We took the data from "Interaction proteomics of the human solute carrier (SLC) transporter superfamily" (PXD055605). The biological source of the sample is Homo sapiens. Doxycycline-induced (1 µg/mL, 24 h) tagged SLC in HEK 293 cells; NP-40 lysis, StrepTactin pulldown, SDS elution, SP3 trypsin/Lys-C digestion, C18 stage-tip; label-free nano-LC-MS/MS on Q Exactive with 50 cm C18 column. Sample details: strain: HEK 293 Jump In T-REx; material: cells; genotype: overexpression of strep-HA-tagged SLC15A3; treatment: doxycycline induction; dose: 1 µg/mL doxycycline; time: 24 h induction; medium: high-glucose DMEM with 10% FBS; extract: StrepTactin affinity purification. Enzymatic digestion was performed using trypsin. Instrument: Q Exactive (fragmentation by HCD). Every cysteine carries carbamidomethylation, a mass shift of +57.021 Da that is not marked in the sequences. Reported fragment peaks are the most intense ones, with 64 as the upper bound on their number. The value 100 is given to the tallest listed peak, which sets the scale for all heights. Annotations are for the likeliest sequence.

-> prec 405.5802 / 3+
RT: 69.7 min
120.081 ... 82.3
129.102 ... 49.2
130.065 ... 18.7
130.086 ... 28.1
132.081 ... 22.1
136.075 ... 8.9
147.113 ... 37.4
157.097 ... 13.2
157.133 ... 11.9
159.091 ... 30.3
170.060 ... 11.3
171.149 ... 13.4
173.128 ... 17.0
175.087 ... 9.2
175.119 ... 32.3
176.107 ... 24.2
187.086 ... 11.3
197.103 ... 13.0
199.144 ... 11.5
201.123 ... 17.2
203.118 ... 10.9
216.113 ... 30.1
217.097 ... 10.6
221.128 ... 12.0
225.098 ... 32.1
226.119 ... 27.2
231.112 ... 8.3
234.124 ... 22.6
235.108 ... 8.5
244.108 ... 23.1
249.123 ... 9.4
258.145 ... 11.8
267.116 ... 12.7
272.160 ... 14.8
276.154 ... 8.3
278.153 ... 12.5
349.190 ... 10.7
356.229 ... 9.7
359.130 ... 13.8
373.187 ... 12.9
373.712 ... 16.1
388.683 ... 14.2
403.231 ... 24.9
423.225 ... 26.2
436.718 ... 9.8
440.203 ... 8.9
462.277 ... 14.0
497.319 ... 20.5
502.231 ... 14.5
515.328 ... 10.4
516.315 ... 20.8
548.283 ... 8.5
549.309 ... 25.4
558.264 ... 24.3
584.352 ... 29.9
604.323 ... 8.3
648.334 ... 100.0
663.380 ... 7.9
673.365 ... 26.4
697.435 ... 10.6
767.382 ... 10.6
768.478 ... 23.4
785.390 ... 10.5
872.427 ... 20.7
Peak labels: 147.113 -> y1, 497.319 -> y4, 584.352 -> y5, 697.435 -> y6, 768.478 -> y7, 249.123 -> b2, 129.102 -> y1-H2O, 130.086 -> y1-NH3, 231.112 -> b2-H2O, 221.128 -> a2, 272.160 -> int(AIS), 120.081 -> Imm-F
Leading candidate: FTVVAISPPRK
Match confidence: very high
Next best: none
PTMs: none
Theoretical neutral mass: 1213.7183 Da
Intensity explained: 26%
Bonds covered: 6 of 10
Protein: Alpha-1,6-mannosyl-glycoprotein 2-beta-N-acetylglucosaminyltransferase (MGAT2, Q10469)
Protein positions: 417-427